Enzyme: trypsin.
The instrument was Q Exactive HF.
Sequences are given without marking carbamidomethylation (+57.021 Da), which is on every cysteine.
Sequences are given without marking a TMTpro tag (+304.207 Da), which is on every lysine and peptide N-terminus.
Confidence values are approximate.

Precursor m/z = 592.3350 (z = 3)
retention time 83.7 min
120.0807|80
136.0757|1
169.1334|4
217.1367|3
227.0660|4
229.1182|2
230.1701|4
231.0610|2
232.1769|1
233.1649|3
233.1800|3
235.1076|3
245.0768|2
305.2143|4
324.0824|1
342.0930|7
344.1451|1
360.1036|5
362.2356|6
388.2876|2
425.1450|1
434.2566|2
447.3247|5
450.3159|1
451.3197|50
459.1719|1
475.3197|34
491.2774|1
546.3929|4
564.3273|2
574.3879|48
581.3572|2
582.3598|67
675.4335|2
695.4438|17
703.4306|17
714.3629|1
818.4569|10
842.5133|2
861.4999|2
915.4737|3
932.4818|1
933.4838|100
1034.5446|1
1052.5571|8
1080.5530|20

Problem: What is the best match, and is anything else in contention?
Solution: GLVEDDFLMK - 0.99

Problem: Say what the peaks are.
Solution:
451.32: y1
582.36: y2
695.44: y3
842.51: y4
362.24: b1
475.32: b2
574.39: b3
703.43: b4
818.46: b5
933.48: b6
1080.55: b7
915.47: b6-H2O
447.32: a2
546.39: a3
675.43: a4
1052.56: a7
227.07: internal ED-H2O
229.12: internal VE
231.06: internal DD
245.08: internal ED
342.09: internal EDD-H2O
344.15: internal VED
360.10: internal EDD
459.17: internal VEDD
120.08: F immonium
305.21: intact tag